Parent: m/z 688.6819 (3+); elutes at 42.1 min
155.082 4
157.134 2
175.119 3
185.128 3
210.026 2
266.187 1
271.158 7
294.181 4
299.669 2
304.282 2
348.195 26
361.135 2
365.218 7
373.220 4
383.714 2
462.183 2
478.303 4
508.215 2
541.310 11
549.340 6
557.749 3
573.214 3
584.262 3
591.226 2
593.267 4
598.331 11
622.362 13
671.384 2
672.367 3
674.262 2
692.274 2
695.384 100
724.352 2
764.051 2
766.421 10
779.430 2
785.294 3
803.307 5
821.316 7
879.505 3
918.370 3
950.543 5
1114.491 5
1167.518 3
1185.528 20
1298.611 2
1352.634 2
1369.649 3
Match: GSSETETEPPVALAPGPAPTR, probability 0.99
Mass error: +3.3 ppm
Cleavages seen: 14 of 20
Taxon: Homo sapiens
Measured neutral mass: 2063.024 Da
Residues the ladder does not order: G1-E4, P10-V11, P17-A18, P19-T20
Assignments:
internal PG	155.082
internal AL-CO	157.134
y1	175.119
internal AL	185.128
y5++	271.158
internal PPV	294.181
y6++	299.669
y7++	348.195
b4	361.135
internal PPVA	365.218
y3	373.220
y8++	383.714
b5	462.183
internal PPVAL	478.303
y5	541.310
internal PPVALA	549.340
b6-H2O	573.214
b6	591.226
y6	598.331
y13++	622.362
b7-H2O	674.262
b7	692.274
y7	695.384
y8	766.421
b8-H2O	803.307
b8	821.316
y9	879.505
b9	918.370
y10	950.543
b11	1114.491
b12-H2O	1167.518
b12	1185.528
b13	1298.611
b14	1369.649

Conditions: Sample organism: Homo sapiens. Conditions of this sample: strain: U2OS; material: cells; extract: SUMO-modified peptides enriched; method: Q Exactive HF, fractionated; fraction: fraction 2. The digestion used trypsin. These are HCD spectra.